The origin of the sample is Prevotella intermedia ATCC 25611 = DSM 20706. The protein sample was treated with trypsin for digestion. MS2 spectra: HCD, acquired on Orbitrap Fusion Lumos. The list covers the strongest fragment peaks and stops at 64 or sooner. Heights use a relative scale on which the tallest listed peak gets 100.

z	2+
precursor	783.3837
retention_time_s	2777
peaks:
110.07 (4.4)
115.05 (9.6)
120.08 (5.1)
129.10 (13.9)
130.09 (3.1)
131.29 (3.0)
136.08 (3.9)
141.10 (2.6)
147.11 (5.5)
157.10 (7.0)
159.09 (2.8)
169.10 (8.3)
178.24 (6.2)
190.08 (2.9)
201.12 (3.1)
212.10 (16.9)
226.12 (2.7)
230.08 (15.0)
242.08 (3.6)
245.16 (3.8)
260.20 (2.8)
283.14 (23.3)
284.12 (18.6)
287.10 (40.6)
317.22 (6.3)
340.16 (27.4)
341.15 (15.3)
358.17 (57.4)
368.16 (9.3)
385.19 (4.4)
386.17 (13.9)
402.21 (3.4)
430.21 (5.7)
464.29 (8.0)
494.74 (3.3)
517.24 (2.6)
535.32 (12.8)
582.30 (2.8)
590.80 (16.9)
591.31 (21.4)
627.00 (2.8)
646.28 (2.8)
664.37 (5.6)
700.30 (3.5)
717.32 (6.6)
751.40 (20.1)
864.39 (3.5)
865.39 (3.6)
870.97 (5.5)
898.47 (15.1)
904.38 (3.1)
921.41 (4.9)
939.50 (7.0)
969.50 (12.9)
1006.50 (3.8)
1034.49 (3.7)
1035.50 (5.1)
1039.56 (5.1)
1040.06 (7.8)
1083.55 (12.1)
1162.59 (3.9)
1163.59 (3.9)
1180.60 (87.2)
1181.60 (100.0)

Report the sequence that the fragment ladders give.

In neutral form, the 2+ precursor at m/z 783.3837 has a mass of 1564.753 Da.

y series, reading in from the C-terminus, initial value water plus a proton (19.018):
y1 147.11: +128.09 = K
y2 260.20: +113.09 = L/I
y3 317.22: +57.02 = G
y4 464.29: +147.07 = F
y5 535.32: +71.03 = A
y6 664.37: +129.05 = E
y7 751.40: +87.03 = S
y8 898.47: +147.07 = F
y9 969.50: +71.03 = A
y10 1083.55: +114.05 = N
y11 1180.60: +97.05 = P
Last y ion to whole peptide (MH+): 385.16 = residues left unassigned

Stepping through the b ions from the N-terminus, beginning from a proton (1.007):
b 115.05: +114.04 = a mass that would fit N, or G + G
b 230.08: +115.03 = D
b 287.10: +57.02 = G
b 386.17: +99.07 = V

Together the steps give [114.04]DGVPNAFSEAFGLK, with each open stretch written as its mass. Any L could be I.

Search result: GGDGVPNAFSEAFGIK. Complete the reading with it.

The gap of 114.04 is GG, calculated 114.043.
The whole peptide comes to 1564.752 Da, against 1564.753 measured.

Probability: 0.99
Fragment annotation: 115.05 -> b2, 120.08 -> imm. F, 129.10 -> y1-H2O, 130.09 -> y1-NH3, 147.11 -> y1, 157.10 -> internal-GV, 212.10 -> internal-PN, 230.08 -> b3, 260.20 -> y2, 283.14 -> internal-PNA, 287.10 -> b4, 317.22 -> y3, 358.17 -> a5, 368.16 -> b5-H2O, 386.17 -> b5, 430.21 -> internal-PNAF, 464.29 -> y4, 517.24 -> internal-PNAFS, 535.32 -> y5, 582.30 -> y11-NH3 2+, 590.80 -> y11 2+, 591.31 -> y11 2+ iso1, 646.28 -> internal-PNAFSE, 664.37 -> y6, 751.40 -> y7, 898.47 -> y8, 969.50 -> y9, 1083.55 -> y10, 1162.59 -> y11-H2O, 1163.59 -> y11-H2O iso1, 1180.60 -> y11, 1181.60 -> y11 iso1